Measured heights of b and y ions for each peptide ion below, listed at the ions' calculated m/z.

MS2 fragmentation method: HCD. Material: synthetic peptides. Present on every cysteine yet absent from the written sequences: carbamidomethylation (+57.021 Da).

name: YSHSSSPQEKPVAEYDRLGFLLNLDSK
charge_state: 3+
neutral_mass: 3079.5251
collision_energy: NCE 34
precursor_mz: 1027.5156
m/z,norm. int. [%],ion
147.113,35.72,y1
234.145,100.00,y2
251.103,5.95,b2
349.172,40.48,y3
388.162,45.24,b3
462.256,19.04,y4
475.194,27.39,b4
562.226,8.33,b5
576.299,25.00,y5
649.258,19.04,b6
689.383,19.04,y6
874.369,7.14,b8
975.520,16.66,y17^2
1003.412,10.71,b9
1131.506,5.95,b10
1216.645,8.33,y21^2
1347.193,8.33,y24^2
1415.722,7.14,y25^2
1950.033,16.66,y17

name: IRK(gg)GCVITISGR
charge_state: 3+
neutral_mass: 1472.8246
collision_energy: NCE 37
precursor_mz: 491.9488
m/z,norm. int. [%],ion
175.119,12.00,y1
232.140,4.00,y2
256.669,1.00,b3^2
270.192,3.00,b2
319.172,25.00,y3
365.195,4.00,b5^2
414.729,3.00,b6^2
432.257,28.00,y4
512.330,3.00,b3
533.304,100.00,y5
569.352,4.00,b4
578.337,2.00,b9^2
646.388,35.01,y6
680.878,5.00,y11^2
729.382,15.00,b5
745.457,5.00,y7
828.451,17.00,b6
941.535,2.00,b7

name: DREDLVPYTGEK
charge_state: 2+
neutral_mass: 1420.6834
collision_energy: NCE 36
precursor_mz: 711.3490
m/z,norm. int. [%],ion
147.113,27.00,y1
272.135,4.00,b2
276.155,8.00,y2
333.177,30.00,y3
364.682,2.00,b6^2
401.178,10.00,b3
413.209,3.00,b7^2
434.225,33.01,y4
516.205,43.99,b4
597.288,8.00,y5
629.289,50.00,b5
653.836,10.00,y11^2
694.341,56.01,y6
728.357,100.00,b6
793.409,4.00,y7
825.410,3.00,b7
906.493,2.00,y8
988.473,15.00,b8
1021.520,1.00,y9
1089.521,4.00,b9
1146.543,8.00,b10
1150.563,1.00,y10
1275.585,8.00,b11

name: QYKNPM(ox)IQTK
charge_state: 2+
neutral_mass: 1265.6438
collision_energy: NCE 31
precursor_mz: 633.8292
m/z,norm. int. [%],ion
147.113,26.00,y1
248.160,31.01,y2
292.129,11.00,b2
376.219,16.00,y3
488.268,27.00,y8^2
489.303,6.00,y4
534.267,6.00,b4
569.800,6.00,y9^2
733.391,100.00,y6
847.434,48.00,y7
891.439,4.00,b7
975.529,30.00,y8

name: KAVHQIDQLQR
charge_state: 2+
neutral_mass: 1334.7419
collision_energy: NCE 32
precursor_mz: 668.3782
m/z,norm. int. [%],ion
175.119,50.98,y1
200.139,8.00,b2
299.208,18.01,b3
303.178,9.00,y2
436.267,27.00,b4
519.278,100.00,y8^2
544.320,60.99,y4
564.325,12.00,b5
568.812,36.01,y9^2
604.331,30.00,y10^2
659.347,60.99,y5
677.409,12.00,b6
772.431,56.01,y6
792.436,17.00,b7
900.490,93.99,y7
1037.549,62.99,y8
1136.617,11.00,y9
1161.637,5.00,b10
1207.654,11.00,y10

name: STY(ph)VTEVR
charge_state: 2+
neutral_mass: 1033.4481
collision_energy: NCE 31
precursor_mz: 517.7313
m/z,norm. int. [%],ion
175.119,14.00,y1
189.087,23.00,b2
274.187,36.01,y2
403.230,16.00,y3
432.117,18.99,b3
474.215,25.00,y7^2
504.278,58.98,y4
531.185,4.00,b4
603.346,56.98,y5
632.233,1.00,b5
846.376,100.00,y6
947.423,3.00,y7

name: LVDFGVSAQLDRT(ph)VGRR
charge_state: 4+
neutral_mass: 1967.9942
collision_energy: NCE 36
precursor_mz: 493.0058
m/z,norm. int. [%],ion
130.085,25.00,y3^3
175.119,100.00,y1
194.624,9.00,y3^2
213.160,40.99,b2
244.159,18.99,y4^2
328.187,17.00,b3
412.716,18.99,y6^2
470.230,11.00,y7^2
475.255,14.00,b4
487.310,8.00,y4
626.320,9.00,y10^2
669.836,27.00,y11^2
719.370,9.00,y12^2
747.880,20.00,y13^2

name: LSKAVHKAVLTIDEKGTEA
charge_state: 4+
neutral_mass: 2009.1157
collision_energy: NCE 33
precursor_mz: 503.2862
m/z,norm. int. [%],ion
201.123,20.00,b2
329.218,3.00,b3
382.742,11.00,b7^2
383.577,9.00,b11^3
400.255,25.00,b4
418.261,31.01,b8^2
467.795,41.99,b9^2
499.324,18.01,b5
505.262,34.01,y5
524.337,37.01,b10^2
574.861,96.00,b11^2
631.403,6.00,b12^2
634.304,30.00,y6
636.383,25.00,b6
688.917,13.00,b13^2
749.331,100.00,y7
753.438,8.00,b14^2
817.485,7.00,b15^2
835.515,6.00,b8
862.415,14.00,y8
934.583,15.00,b9

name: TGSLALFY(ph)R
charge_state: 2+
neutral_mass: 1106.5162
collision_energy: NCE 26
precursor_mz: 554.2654
m/z,norm. int. [%],ion
159.076,13.00,b2
175.119,3.00,y1
246.108,29.00,b3
339.654,2.00,y4^2
359.193,7.00,b4
375.173,2.00,y5^2
418.149,14.00,y2
430.230,15.00,b5
431.715,3.00,y6^2
475.231,3.00,y7^2
543.314,4.00,b6
565.217,62.99,y3
678.301,91.02,y4
749.338,100.00,y5
862.422,21.00,y6
949.454,12.00,y7
1006.476,4.00,y8